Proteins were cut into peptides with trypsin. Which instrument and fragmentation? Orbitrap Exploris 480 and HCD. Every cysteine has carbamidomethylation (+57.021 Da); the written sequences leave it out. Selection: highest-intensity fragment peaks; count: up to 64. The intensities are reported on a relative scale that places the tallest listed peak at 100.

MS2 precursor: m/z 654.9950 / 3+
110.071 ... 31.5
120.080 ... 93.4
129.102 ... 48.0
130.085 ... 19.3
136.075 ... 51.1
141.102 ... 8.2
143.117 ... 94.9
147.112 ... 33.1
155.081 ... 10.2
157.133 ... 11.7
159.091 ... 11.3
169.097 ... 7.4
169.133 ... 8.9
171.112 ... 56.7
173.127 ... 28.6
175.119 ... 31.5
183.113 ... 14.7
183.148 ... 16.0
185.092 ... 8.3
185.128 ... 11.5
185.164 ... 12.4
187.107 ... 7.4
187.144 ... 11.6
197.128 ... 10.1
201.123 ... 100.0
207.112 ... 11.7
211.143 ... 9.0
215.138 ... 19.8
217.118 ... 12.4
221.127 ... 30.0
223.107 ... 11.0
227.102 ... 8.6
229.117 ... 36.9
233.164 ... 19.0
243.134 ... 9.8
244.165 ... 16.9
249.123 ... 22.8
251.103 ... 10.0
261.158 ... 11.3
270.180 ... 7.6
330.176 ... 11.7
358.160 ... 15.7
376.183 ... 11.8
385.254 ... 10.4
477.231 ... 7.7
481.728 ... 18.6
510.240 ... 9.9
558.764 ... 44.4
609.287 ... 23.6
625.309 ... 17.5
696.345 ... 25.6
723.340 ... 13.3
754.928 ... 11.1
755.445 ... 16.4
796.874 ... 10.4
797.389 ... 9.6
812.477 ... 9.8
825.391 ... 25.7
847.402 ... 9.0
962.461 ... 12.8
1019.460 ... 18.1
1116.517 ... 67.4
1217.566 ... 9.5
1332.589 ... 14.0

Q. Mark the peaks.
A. 175.119 y1 +R, 625.309 y5, 696.345 y6 +A, 825.391 y7 +E, 481.728 y8^2 +H, 1019.460 y9 +G, 510.240 y9^2, 1116.517 y10 +P, 558.764 y10^2, 1217.566 y11 +T, 609.287 y11^2, 1332.589 y12 +D, 723.340 y13^2 +L, 796.874 y14^2 +F, 847.402 y15^2 +T, 171.112 b2 +GI, 270.180 b3 +V, 143.117 a2, 155.081 internal PG, 173.127 internal VT-28, 183.113 internal VT-18, 201.123 internal VT, 221.127 internal TF-28, 229.117 internal LD, 233.164 internal FL-28, 249.123 internal TF, 261.158 internal FL, 376.183 internal FLD, 477.231 internal TFLD, 110.071 imm. H, 120.080 imm. F

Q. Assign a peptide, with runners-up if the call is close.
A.
1. GIVTFLDTPGHEAFTAMR (prob. 0.90)
2. GVITFLDTPGHEAFTAMR (prob. 0.05)
More than one peptide fits the precursor and some of the fragments.

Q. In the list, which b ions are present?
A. b2 and b3.